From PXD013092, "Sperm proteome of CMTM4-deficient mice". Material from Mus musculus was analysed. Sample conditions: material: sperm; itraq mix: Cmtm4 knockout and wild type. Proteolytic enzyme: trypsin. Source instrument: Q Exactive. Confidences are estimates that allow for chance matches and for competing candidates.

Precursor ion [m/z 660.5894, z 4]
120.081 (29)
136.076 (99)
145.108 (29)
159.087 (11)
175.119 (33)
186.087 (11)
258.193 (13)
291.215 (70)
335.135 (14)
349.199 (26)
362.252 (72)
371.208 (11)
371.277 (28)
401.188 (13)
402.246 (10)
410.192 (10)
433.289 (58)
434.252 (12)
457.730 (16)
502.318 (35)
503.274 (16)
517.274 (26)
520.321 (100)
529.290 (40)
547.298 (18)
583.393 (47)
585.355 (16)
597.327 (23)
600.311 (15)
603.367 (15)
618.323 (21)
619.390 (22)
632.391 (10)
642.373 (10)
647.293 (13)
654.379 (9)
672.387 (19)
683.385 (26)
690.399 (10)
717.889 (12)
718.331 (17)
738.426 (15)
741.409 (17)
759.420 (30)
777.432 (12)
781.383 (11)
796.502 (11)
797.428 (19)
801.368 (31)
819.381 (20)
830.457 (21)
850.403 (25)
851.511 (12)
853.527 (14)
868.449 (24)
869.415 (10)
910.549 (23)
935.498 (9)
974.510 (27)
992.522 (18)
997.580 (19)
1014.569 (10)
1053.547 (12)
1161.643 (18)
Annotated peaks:
y(1)	291.215
y(2)	362.252
y(3)	433.289
y(4)	520.321
y(5)	683.385
y(6)	797.428
y(9)	1053.547
b(1)	258.193
b(2)	371.277
b(3)	502.318
b(4)	603.367
b(5)	690.399
b(6)	777.432
b(8)	935.498
b(9)	992.522
b(4)-H2O	585.355
b(5)-H2O	672.387
b(6)-H2O	759.420
b(7)-H2O	830.457
b(9)-H2O	974.510
GQ internal	186.087
YGN internal	335.135
imm. F	120.081
imm. Y	136.076
cleaved tag	145.108
Possible identities:
1) [+144.1021]-ILMTSSASGIYGNFGQANYSAAK[+144.1021]	0.99
Theoretical neutral mass: 2638.3305 Da | Mass error: -0.7 ppm | Cleavages seen: 15 of 22 | From protein: Peroxisomal multifunctional enzyme type 2 (Hsd17b4, P51660) | Precursor neutral mass: 2638.328 Da